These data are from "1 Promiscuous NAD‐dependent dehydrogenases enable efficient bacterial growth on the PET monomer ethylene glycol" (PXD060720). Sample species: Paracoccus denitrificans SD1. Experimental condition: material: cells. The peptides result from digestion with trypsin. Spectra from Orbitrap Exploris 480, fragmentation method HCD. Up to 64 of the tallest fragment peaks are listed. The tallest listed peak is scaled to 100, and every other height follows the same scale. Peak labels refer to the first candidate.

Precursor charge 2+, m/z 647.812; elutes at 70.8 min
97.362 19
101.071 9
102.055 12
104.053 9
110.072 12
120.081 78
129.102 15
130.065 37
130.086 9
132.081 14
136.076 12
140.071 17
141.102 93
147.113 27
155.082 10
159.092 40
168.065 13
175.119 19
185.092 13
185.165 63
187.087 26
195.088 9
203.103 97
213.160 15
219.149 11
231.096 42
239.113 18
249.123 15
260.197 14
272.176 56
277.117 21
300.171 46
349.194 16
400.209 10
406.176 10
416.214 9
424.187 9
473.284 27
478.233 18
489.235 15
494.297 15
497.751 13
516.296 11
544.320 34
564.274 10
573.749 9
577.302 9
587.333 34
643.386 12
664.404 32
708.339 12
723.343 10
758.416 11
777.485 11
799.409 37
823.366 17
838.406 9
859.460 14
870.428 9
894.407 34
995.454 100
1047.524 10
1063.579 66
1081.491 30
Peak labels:
147.113	y1 +K
349.194	y3 +AM
478.233	y4 +E
577.302	y5 +V
708.339	y6 +M
823.366	y7 +D
894.407	y8 +A
995.454	y9 +T
300.171	b2 +LW
129.102	y1-H2O
130.086	y1-NH3
272.176	a2
102.055	immonium E
104.053	immonium M
159.092	immonium W
Candidate: LWTADMVEAMK
Estimated confidence: secure, 99%
PTMs: none; Elemental formula: C57H91N13O17S2; Monoisotopic mass: 1293.6097 Da; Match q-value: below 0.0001; Protein: NAD(P) transhydrogenase subunit alpha (Pden_4048, A1B9C0); Location: 271-281; Organism: Paracoccus denitrificans; Observed mass: 1293.609 Da; Stretches of unproven order: L1-W2, A9-M10
Likely interfering peptide: THPVEISFTATDVAGLAGR/3 at m/z 648.01, with y1 175.119, b2 239.113, y5 473.284, y6 544.320, b5 564.274, y7 643.386, y8 758.416, y9 859.460